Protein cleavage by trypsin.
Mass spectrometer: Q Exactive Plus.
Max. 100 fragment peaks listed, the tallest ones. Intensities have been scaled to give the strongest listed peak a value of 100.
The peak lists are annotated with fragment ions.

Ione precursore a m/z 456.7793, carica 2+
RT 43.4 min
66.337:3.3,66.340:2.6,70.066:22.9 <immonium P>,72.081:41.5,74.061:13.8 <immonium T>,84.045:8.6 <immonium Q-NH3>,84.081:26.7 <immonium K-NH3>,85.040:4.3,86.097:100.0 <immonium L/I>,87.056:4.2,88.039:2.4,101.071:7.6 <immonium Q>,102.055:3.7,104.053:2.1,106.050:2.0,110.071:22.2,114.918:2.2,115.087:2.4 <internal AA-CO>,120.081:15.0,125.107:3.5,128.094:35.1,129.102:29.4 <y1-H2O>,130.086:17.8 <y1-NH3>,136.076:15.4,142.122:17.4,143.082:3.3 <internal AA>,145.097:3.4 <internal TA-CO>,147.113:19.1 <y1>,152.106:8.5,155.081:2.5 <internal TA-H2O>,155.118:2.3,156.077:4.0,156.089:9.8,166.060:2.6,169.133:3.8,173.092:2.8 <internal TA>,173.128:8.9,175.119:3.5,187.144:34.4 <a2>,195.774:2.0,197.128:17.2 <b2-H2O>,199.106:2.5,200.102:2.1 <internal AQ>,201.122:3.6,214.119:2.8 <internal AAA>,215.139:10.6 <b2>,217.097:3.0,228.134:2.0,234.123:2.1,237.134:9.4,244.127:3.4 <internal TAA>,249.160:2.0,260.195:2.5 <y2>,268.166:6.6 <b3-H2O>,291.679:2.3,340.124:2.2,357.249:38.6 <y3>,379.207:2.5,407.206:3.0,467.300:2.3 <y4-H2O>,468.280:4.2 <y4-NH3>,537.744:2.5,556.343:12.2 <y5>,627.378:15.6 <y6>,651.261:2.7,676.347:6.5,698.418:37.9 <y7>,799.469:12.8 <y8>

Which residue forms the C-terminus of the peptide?
It is lysine (K).

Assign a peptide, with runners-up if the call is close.
1. LTAAAQPLK	99%

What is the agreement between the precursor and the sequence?
We calculate m/z 456.7793, so the error is 0.0 ppm.

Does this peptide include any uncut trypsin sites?
It has none.